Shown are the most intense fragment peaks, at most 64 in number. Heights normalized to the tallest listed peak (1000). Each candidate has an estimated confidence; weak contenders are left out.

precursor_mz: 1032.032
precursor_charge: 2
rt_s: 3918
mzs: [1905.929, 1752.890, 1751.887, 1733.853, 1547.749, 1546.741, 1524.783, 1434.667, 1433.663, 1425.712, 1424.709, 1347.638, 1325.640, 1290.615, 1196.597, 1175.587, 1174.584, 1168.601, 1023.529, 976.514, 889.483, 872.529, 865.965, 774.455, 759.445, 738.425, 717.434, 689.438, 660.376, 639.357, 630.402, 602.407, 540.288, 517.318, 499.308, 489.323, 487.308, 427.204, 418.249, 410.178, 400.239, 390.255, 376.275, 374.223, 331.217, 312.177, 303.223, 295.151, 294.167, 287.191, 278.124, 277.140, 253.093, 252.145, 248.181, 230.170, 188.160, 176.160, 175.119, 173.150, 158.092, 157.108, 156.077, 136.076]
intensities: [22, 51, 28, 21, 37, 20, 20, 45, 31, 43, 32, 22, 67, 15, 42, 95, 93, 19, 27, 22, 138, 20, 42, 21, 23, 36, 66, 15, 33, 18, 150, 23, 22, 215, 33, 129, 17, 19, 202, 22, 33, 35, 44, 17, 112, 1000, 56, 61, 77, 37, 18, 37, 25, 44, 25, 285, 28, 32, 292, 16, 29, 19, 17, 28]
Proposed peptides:
1) [TMT6plex]-TSVLSGDSGYEVVLDHR (almost certain)
Mods: a TMT 6/10/11-plex tag on the N-terminus
Chemical formula: C86[13C]4H144N23[15N]O31
Calculated monoisotopic mass: 2062.0534 Da
Intensity explained: 86%
Source protein: Lethal (2) k14505, isoform A (l(2)k14505, Q9VID7)
Neutral mass: 2062.049 Da
Fragment matches: 136.076 imm. Y | 157.108 y1-H2O | 158.092 y1-NH3 | 175.119 y1 | 230.170 whole tag | 253.093 internal DH | 294.167 y2-H2O | 295.151 y2-NH3 | 303.223 a1 | 312.177 y2 | 331.217 b1 | 390.255 a2 | 400.239 b2-H2O | 410.178 y3-NH3 | 418.249 b2 | 427.204 y3 | 489.323 a3 | 499.308 b3-H2O | 517.318 b3 | 540.288 y4 | 602.407 a4 | 630.402 b4 | 639.357 y5 | 689.438 a5 | 717.434 b5 | 738.425 y6 | 774.455 b6 | 889.483 b7 | 976.514 b8 | 1023.529 precursor-NH3++ | 1168.601 a10 | 1174.584 y10 | 1175.587 y10 isotope | 1196.597 b10 | 1325.640 b11 | 1424.709 b12 | 1425.712 b12 isotope | 1433.663 y13 | 1434.667 y13 isotope | 1546.741 y14 | 1751.887 b15 | 1752.890 b15 isotope

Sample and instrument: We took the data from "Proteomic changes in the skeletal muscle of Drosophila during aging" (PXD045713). The sample originates from Drosophila melanogaster. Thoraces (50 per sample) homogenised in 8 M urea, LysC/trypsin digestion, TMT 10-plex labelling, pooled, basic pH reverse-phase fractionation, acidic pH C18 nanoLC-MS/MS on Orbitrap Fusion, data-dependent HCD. Sample conditions: run type: fraction series; strain: w1118; material: thorax (skeletal muscle), male; mixed conditions: age 1 week and 8 weeks; fraction: 14. Peptides were generated by digestion with trypsin. Data were collected with HCD fragmentation on Orbitrap Fusion.